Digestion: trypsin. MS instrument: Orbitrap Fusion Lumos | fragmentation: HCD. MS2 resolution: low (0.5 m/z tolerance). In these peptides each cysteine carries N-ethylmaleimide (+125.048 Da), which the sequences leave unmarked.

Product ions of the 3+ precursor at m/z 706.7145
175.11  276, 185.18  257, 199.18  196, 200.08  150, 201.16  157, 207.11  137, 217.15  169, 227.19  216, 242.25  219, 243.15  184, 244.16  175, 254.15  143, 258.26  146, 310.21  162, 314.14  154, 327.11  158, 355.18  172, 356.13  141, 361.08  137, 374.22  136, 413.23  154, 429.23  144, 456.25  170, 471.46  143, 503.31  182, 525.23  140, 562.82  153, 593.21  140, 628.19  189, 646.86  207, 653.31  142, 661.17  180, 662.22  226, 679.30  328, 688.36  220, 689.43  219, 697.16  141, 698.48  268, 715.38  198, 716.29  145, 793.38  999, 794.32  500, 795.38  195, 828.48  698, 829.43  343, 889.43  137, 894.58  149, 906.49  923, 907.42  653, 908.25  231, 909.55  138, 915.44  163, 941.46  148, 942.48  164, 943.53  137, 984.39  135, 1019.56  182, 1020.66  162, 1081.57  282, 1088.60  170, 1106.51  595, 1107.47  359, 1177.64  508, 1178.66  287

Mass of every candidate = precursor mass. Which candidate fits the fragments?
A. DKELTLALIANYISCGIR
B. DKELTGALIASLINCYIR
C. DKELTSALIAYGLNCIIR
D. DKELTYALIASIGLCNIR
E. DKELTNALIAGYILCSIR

Best fit: B
A count of matched b and y ions gives 3 for A, 13 for B, 6 for C, 6 for D and 6 for E.

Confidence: confident, 99%
Peaks accounted for:
y1 175.11
b3-18 355.18
b9^2 471.46
y4 679.30
b7 715.38
y5 793.38
y5 isotope 794.32
b8 828.48
b8 isotope 829.43
y6-17 889.43
y6 906.49
y6 isotope 907.42
b9 941.46
y7 1019.56
b11-18 1081.57
y8-18 1088.60
y8 1106.51
y8 isotope 1107.47
y9 1177.64
y9 isotope 1178.66